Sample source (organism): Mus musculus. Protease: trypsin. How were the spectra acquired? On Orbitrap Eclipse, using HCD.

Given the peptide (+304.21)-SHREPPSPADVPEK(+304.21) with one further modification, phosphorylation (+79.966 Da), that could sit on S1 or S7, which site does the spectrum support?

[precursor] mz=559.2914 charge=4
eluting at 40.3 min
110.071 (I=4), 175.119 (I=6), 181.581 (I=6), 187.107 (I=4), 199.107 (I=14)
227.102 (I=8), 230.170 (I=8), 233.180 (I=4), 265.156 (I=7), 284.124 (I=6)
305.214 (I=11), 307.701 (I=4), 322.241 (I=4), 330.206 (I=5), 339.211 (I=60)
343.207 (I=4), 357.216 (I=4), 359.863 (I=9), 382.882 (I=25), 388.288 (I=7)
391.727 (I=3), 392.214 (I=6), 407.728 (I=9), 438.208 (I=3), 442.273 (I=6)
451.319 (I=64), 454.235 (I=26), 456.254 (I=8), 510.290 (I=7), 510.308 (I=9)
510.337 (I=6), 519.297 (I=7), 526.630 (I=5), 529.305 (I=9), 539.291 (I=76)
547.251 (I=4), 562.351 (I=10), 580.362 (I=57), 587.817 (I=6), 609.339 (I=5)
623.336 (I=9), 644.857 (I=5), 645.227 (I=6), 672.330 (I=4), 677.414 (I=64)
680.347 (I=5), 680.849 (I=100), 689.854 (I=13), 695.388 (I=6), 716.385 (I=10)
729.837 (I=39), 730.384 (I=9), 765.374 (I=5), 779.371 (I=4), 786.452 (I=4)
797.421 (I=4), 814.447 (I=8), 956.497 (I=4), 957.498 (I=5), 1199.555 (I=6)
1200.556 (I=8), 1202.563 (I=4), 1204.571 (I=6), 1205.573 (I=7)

Modification site S7, peptide (+304.21)-SHREPPS(+79.97)PADVPEK(+304.21). It is S7, and not S1, that fits b4^2 at 407.728, b5^2 at 456.254 and b2 at 529.305.

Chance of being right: 98%
Ions assigned: 451.32 y1 | 580.36 y2 | 677.41 y3 | 339.21 y3^2 | 529.31 b2 | 265.16 b2^2 | 343.21 b3^2 | 814.45 b4 | 407.73 b4^2 | 456.25 b5^2 | 672.33 b9^2 | 729.84 b10^2 | 779.37 b11^2 | 562.35 y2-H2O | 330.21 y3-H2O^2 | 797.42 b4-NH3 | 539.29 b7-H3PO4^2 | 587.82 b8-H3PO4^2 | 623.34 b9-H3PO4^2 | 680.85 b10-H3PO4^2 | 730.38 b11-H3PO4^2 | 786.45 a4 | 199.11 internal EP-CO | 227.10 internal EP | 284.12 internal PAD | 645.23 internal PPS(+79.97)PAD | 110.07 immonium H | 305.21 intact tag